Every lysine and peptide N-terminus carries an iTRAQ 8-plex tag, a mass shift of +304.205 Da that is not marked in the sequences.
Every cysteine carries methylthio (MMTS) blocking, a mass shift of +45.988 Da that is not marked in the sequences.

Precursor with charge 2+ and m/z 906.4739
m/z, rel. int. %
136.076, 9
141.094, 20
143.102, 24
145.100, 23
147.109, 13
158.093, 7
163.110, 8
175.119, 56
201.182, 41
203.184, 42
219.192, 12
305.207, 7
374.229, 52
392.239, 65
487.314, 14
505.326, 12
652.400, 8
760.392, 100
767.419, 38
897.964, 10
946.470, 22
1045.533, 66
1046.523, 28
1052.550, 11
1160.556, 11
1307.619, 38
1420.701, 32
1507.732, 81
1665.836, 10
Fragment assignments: 175.12 (y1 +R), 760.39 (y6), 946.47 (y8 +AD), 1045.53 (y9 +V), 1160.56 (y10 +D), 1307.62 (y11 +F), 1420.70 (y12 +I), 392.24 (b1 +S), 505.33 (b2 +I), 652.40 (b3 +F), 767.42 (b4 +D), 1052.55 (b7 +VAD), 158.09 (y1-NH3), 487.31 (b2-H2O), 897.96 (p-NH3++)
Proposed peptide: SIFDVADQQTVER
Match confidence: 0.99
Could also be: none found
Mods: only the fixed ones; Share of listed intensity explained: 57%; Measured neutral mass: 1810.933 Da; Specificity: one end was not made by the enzyme; Residues whose order the peaks leave open: A6-D7, Q8-E12

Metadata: The specimen is from Trichinella pseudospiralis. Experimental condition: material: excretory-secretory products of muscle larvae; time: muscle larva stage; isolates mixed: USA, Australia, Russia (2 channels each). Digestion protease: trypsin. Recorded on Q Exactive.